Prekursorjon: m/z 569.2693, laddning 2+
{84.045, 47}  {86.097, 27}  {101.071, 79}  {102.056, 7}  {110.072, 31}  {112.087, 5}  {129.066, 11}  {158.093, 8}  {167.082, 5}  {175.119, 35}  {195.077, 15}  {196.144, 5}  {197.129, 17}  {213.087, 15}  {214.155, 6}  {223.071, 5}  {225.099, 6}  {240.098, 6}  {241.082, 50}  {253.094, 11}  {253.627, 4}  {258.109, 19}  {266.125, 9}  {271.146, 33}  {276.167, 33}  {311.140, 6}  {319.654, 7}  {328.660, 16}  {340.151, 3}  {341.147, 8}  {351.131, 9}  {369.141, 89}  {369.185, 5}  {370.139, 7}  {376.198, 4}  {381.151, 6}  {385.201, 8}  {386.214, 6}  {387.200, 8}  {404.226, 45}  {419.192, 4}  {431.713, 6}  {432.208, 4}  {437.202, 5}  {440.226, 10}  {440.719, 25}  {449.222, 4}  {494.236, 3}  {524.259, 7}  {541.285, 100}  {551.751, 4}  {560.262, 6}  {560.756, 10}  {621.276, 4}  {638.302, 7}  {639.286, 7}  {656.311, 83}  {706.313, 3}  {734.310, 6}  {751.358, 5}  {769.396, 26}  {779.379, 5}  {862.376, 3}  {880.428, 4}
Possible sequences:
* [Gln->pyro-Glu]-QEQIDHQTR (confidence 99%)
Formula: C46H72N16O18; Calculated mass: 1136.5210 Da; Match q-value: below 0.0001; Taxon: Felis catus; Order taken from the database: Q1-E2
Ions assigned: a1 = 84.045; immonium L/I = 86.097; immonium Q = 101.071; immonium E = 102.056; immonium H = 110.072; immonium R-NH3 = 112.087; y1-NH3 = 158.093; y1 = 175.119; a2 = 213.087; b2-H2O = 223.071; int DH-CO = 225.099; int EQ-H2O = 240.098; b2 = 241.082; int DH = 253.094; int EQ = 258.109; int HQ = 266.125; y4^2+ = 271.146; y2 = 276.167; y5-H2O^2+ = 319.654; y5^2+ = 328.660; a3 = 341.147; b3-H2O = 351.131; b3 = 369.141; y6-H2O^2+ = 376.198; int DHQ = 381.151; y6^2+ = 385.201; y3-H2O = 386.214; y3-NH3 = 387.200; y3 = 404.226; y7-H2O^2+ = 440.226; y7-NH3^2+ = 440.719; int QIDH = 494.236; y4-NH3 = 524.259; y4 = 541.285; p-H2O^2+ = 560.262; p-NH3^2+ = 560.756; y5-H2O = 638.302; y5-NH3 = 639.286; y5 = 656.311; a6 = 706.313; b6 = 734.310; y6 = 769.396; b7 = 862.376; y7-NH3 = 880.428

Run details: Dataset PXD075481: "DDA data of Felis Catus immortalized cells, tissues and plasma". Source species: Felis catus. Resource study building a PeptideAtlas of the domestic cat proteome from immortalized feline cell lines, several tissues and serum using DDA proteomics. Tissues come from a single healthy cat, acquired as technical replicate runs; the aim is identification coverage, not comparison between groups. Sample conditions: material: brain tissue; health: healthy. The sample was digested using trypsin. Fragment spectra were generated by HCD and measured on Q Exactive HF.